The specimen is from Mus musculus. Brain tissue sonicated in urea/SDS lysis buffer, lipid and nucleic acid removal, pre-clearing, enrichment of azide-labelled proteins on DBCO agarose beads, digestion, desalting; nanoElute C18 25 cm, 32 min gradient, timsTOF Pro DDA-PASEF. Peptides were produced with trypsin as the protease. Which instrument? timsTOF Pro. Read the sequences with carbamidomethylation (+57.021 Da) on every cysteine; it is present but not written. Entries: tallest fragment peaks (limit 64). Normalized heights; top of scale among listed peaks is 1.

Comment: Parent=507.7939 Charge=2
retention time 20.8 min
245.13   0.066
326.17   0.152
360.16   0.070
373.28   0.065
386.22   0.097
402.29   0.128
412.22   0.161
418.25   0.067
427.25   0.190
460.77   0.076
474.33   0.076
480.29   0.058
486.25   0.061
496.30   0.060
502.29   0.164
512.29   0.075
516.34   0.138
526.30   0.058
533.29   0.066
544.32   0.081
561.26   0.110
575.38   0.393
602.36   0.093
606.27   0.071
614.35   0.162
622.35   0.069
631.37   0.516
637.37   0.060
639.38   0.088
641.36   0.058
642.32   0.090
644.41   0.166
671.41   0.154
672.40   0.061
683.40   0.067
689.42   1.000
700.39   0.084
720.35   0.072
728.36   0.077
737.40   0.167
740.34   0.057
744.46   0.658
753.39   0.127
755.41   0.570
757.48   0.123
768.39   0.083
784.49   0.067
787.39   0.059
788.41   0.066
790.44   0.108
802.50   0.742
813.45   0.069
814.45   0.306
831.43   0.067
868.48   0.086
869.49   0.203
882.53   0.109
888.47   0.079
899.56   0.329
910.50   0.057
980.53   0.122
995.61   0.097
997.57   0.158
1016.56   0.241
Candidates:
* DPINTTLLK, probability 0.99
Chemical formula: C45H79N11O15; Error: -2.4 ppm; Intensity explained: 35%; Bonds covered: 7 of 8; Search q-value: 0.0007; From protein: Protein NDRG3 (Ndrg3, Q9QYF9); Position in protein: 278-286; Species: Mus musculus; Measured neutral mass: 1013.573 Da; Specificity: one end was not made by the enzyme; Order not shown by the fragments: none
Peak labels:
- 326.17: b3
- 373.28: y3
- 474.33: y4
- 575.38: y5
- 642.32: b6
- 671.41: y6-H2O
- 672.40: y6-NH3
- 689.42: y6
- 737.40: b7-H2O
- 784.49: y7-H2O
- 802.50: y7
- 868.48: b8
- 882.53: y8-NH3
- 899.56: y8